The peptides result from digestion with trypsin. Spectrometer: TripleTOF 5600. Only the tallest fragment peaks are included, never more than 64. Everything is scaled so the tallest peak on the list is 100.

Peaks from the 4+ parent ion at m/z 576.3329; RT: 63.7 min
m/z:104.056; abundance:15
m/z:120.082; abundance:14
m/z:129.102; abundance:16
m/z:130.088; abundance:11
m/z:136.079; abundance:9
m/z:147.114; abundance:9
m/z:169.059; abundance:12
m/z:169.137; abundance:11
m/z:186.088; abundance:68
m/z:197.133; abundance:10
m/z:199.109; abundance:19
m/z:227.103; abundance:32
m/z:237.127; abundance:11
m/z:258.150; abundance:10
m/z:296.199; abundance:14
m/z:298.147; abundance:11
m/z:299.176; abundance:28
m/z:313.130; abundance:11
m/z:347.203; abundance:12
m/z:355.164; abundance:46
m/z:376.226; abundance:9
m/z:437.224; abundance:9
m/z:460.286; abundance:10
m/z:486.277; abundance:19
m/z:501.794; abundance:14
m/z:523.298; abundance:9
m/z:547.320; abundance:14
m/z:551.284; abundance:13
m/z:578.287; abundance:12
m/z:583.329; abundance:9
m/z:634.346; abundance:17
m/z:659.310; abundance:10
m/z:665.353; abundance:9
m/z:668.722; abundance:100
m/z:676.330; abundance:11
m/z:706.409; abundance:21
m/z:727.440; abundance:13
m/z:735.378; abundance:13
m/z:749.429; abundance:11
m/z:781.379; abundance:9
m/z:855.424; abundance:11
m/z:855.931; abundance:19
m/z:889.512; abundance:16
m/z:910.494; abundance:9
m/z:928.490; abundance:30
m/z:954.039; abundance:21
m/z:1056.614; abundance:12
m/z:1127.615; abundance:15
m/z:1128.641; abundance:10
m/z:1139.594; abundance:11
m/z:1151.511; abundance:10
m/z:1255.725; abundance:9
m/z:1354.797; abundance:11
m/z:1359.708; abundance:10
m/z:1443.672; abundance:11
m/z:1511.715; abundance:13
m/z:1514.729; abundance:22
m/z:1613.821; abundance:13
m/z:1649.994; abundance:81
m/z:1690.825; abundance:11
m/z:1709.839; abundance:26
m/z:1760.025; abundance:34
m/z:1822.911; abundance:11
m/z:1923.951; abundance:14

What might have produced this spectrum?
GQLPEQPVVVKAKFFSSLAEK
Confidence: firm, 99%
Also possible: n/a

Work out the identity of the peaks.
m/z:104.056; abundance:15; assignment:unknown
m/z:120.082; abundance:14; assignment:F immonium
m/z:129.102; abundance:16; assignment:unknown
m/z:130.088; abundance:11; assignment:y1-NH3
m/z:136.079; abundance:9; assignment:unknown
m/z:147.114; abundance:9; assignment:y1
m/z:169.059; abundance:12; assignment:b2-NH3
m/z:169.137; abundance:11; assignment:unknown
m/z:186.088; abundance:68; assignment:b2
m/z:197.133; abundance:10; assignment:unknown
m/z:199.109; abundance:19; assignment:PE-CO internal
m/z:227.103; abundance:32; assignment:PE internal
m/z:237.127; abundance:11; assignment:unknown
m/z:258.150; abundance:10; assignment:y2-H2O
m/z:296.199; abundance:14; assignment:PVV internal
m/z:298.147; abundance:11; assignment:unknown
m/z:299.176; abundance:28; assignment:b3
m/z:313.130; abundance:11; assignment:unknown
m/z:347.203; abundance:12; assignment:y3
m/z:355.164; abundance:46; assignment:PEQ internal
m/z:376.226; abundance:9; assignment:unknown
m/z:437.224; abundance:9; assignment:unknown
m/z:460.286; abundance:10; assignment:y4
m/z:486.277; abundance:19; assignment:unknown
m/z:501.794; abundance:14; assignment:unknown
m/z:523.298; abundance:9; assignment:unknown
m/z:547.320; abundance:14; assignment:y5
m/z:551.284; abundance:13; assignment:PEQPV internal
m/z:578.287; abundance:12; assignment:unknown
m/z:583.329; abundance:9; assignment:unknown
m/z:634.346; abundance:17; assignment:y6
m/z:659.310; abundance:10; assignment:unknown
m/z:665.353; abundance:9; assignment:unknown
m/z:668.722; abundance:100; assignment:y18+++
m/z:676.330; abundance:11; assignment:unknown
m/z:706.409; abundance:21; assignment:y19+++
m/z:727.440; abundance:13; assignment:y13++
m/z:735.378; abundance:13; assignment:unknown
m/z:749.429; abundance:11; assignment:unknown
m/z:781.379; abundance:9; assignment:unknown
m/z:855.424; abundance:11; assignment:unknown
m/z:855.931; abundance:19; assignment:unknown
m/z:889.512; abundance:16; assignment:y16++
m/z:910.494; abundance:9; assignment:y8-H2O
m/z:928.490; abundance:30; assignment:y8
m/z:954.039; abundance:21; assignment:y17++
m/z:1056.614; abundance:12; assignment:unknown
m/z:1127.615; abundance:15; assignment:y10
m/z:1128.641; abundance:10; assignment:unknown
m/z:1139.594; abundance:11; assignment:unknown
m/z:1151.511; abundance:10; assignment:unknown
m/z:1255.725; abundance:9; assignment:y11
m/z:1354.797; abundance:11; assignment:y12
m/z:1359.708; abundance:10; assignment:unknown
m/z:1443.672; abundance:11; assignment:unknown
m/z:1511.715; abundance:13; assignment:unknown
m/z:1514.729; abundance:22; assignment:unknown
m/z:1613.821; abundance:13; assignment:unknown
m/z:1649.994; abundance:81; assignment:y15
m/z:1690.825; abundance:11; assignment:unknown
m/z:1709.839; abundance:26; assignment:unknown
m/z:1760.025; abundance:34; assignment:y16-H2O
m/z:1822.911; abundance:11; assignment:unknown
m/z:1923.951; abundance:14; assignment:unknown

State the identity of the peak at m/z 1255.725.
The signal at m/z 1255.725 corresponds to y11, namely the last 11 residues (KAKFFSSLAEK), charge 1+.

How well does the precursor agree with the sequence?
Theoretical m/z = 576.3256, thus error = +12.7 ppm.